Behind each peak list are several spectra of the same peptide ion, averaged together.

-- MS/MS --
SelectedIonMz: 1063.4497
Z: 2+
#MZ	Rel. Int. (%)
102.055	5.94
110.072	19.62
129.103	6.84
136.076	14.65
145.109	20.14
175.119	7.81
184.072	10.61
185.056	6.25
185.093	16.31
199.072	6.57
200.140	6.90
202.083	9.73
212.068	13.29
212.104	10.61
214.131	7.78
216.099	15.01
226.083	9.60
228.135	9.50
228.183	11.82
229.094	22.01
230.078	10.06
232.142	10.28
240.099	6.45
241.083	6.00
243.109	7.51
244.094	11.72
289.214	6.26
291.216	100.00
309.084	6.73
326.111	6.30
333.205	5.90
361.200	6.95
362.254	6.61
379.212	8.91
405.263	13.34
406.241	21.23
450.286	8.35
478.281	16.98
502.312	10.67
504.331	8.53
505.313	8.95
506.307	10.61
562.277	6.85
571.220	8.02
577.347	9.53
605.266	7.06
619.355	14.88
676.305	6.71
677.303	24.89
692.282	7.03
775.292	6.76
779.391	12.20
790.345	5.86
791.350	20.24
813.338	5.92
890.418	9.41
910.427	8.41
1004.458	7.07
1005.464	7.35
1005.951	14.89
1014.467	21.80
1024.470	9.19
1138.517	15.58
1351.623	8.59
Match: [iTRAQ4plex]-SFS[Phospho]NDNVNNMC[Carbamidomethyl]NVDK[iTRAQ4plex], 95% or [iTRAQ4plex]-S[Phospho]FSNDNVNNMC[Carbamidomethyl]NVDK[iTRAQ4plex], 5%
The site of the modification is ambiguous.
Calculated monoisotopic mass: 2124.8849 Da | Bond coverage: 11 of 14
Fragment annotation under the best match: 145.109 intact tag | 202.083 ND-CO internal | 229.094 NN internal | 230.078 ND internal | 232.142 b1 | 291.216 y1 | 361.200 b2-H2O | 379.212 b2 | 406.241 y2 | 505.313 y3 | 562.277 b4-H3PO4 | 619.355 y4 | 677.303 b5-H3PO4 | 779.391 y5 | 791.350 b6-H3PO4 | 890.418 b7-H3PO4 | 910.427 y6 | 1004.458 b8-H3PO4 | 1005.464 b8-H3PO4 M+1 | 1014.467 precursor-H3PO4^2 | 1024.470 y7 | 1138.517 y8 | 1351.623 y10

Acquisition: The sample originates from Plasmodium falciparum. MS/MS fragmentation: HCD.